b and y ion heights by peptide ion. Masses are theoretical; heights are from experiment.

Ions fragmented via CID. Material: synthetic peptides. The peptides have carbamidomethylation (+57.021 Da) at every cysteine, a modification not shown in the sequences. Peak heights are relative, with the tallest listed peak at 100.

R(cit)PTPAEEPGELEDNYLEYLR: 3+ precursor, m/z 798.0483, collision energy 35
850.376 | 100 "b15++"
782.368 | 53 "b7"
580.309 | 48 "y4"
1052.971 | 47 "b18++"
1109.513 | 46 "b19++"
971.439 | 45 "b17++"
693.393 | 42 "y5"
451.266 | 38 "y3"
906.918 | 37 "b16++"
1065.485 | 33 "b10"
1085.526 | 23 "y8"
589.788 | 18 "b11++"
654.309 | 17 "b12++"
664.330 | 17 "y10++"
856.456 | 16 "y6"
768.844 | 15 "b14++"
1214.569 | 15 "y9"
653.325 | 13 "b6"
970.499 | 13 "y7"
1178.569 | 11 "b11"
533.246 | 10 "b10++"
288.203 | 9 "y2"
711.823 | 8 "b13++"
728.851 | 8 "y11++"
607.788 | 6 "y9++"
524.283 | 5 "b5"
1327.653 | 4 "y10"
485.753 | 3 "y7++"
757.362 | 3 "y12++"
870.410 | 3 "y14++"
936.442 | 3 "b9"
1069.500 | 3 "y18++"
1307.611 | 3 "b12"
356.193 | 2 "b3"
428.732 | 2 "y6++"
543.267 | 2 "y8++"
805.888 | 2 "y13++"
934.931 | 2 "y15++"
1018.976 | 2 "y17++"
1536.681 | 2 "b14"
391.688 | 1 "b7++"
1699.745 | 1 "b15"

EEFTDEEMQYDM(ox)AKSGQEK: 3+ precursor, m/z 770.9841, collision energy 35
902.872 | 100 "y15++"
953.396 | 63 "y16++"
845.358 | 58 "y14++"
716.316 | 52 "y12++"
1026.930 | 47 "y17++"
780.837 | 31 "y13++"
586.766 | 23 "y10++"
650.796 | 23 "y11++"
954.369 | 12 "b16++"
751.278 | 11 "b6"
505.235 | 10 "y9++"
894.435 | 9 "y8"
676.362 | 8 "y6"
622.235 | 6 "b5"
447.721 | 5 "y8++"
747.400 | 5 "y7"
374.203 | 4 "y7++"
548.267 | 4 "y5"
1018.398 | 4 "b17++"
1082.920 | 4 "b18++"
259.092 | 3 "b2"
461.235 | 3 "y4"
338.685 | 2 "y6++"
406.161 | 2 "b3"
880.321 | 2 "b7"
925.858 | 2 "b15++"
1009.462 | 2 "y9"
1011.361 | 2 "b8"
1091.451 | 2 "y18++"
231.121 | 1 "y4++"
276.155 | 1 "y2"
507.209 | 1 "b4"
882.342 | 1 "b14++"
1139.420 | 1 "b9"
1172.525 | 1 "y10"
1300.584 | 1 "y11"

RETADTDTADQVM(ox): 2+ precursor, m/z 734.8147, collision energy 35
1303.576 | 100 "b12"
1204.508 | 74 "b11"
961.422 | 72 "b9"
652.292 | 70 "b12++"
602.757 | 40 "b11++"
1076.449 | 37 "b10"
890.385 | 36 "b8"
789.337 | 35 "b7"
508.207 | 27 "y4"
265.122 | 24 "y2"
573.263 | 23 "b5"
674.310 | 22 "b6"
680.292 | 22 "y6"
579.244 | 17 "y5"
896.367 | 15 "y8"
458.236 | 13 "b4"
795.319 | 13 "y7"
1011.394 | 11 "y9"
393.180 | 9 "y3"
538.728 | 9 "b10++"
387.199 | 5 "b3"
1082.431 | 5 "y10"
1183.478 | 4 "y11"
286.151 | 3 "b2"
445.696 | 2 "b8++"
481.215 | 2 "b9++"

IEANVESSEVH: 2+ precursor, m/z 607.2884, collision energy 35
687.294 | 100 "y6"
971.443 | 84 "y9"
558.252 | 40 "y5"
527.282 | 28 "b5"
786.363 | 26 "y7"
900.406 | 26 "y8"
243.134 | 25 "b2"
471.220 | 13 "y4"
486.225 | 9 "y9++"
428.214 | 8 "b4"
314.171 | 7 "b3"
656.325 | 7 "b6"
450.707 | 6 "y8++"
550.746 | 6 "y10++"
384.188 | 5 "y3"
1058.500 | 5 "b10"
1100.485 | 5 "y10"
255.145 | 3 "y2"
743.357 | 2 "b7"
830.389 | 2 "b8"
959.432 | 2 "b9"

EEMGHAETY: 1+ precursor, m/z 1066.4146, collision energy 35
784.293 | 100 "b7"
885.341 | 83 "b8"
655.250 | 73 "b6"
808.329 | 49 "y7"
584.213 | 37 "b5"
620.267 | 21 "y5"
677.289 | 15 "y6"
937.372 | 6 "y8"
483.209 | 2 "y4"

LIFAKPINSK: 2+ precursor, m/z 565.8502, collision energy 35
452.766 | 100 "y8++"
904.525 | 46 "y8"
558.325 | 32 "y5"
757.457 | 20 "y7"
686.420 | 16 "y6"
509.308 | 14 "y9++"
227.175 | 8 "b2"
374.244 | 8 "b3"
445.281 | 5 "b4"
343.713 | 2 "y6++"
348.188 | 2 "y3"
783.513 | 2 "b7"
897.556 | 2 "b8"
984.588 | 2 "b9"
234.145 | 1 "y2"
379.232 | 1 "y7++"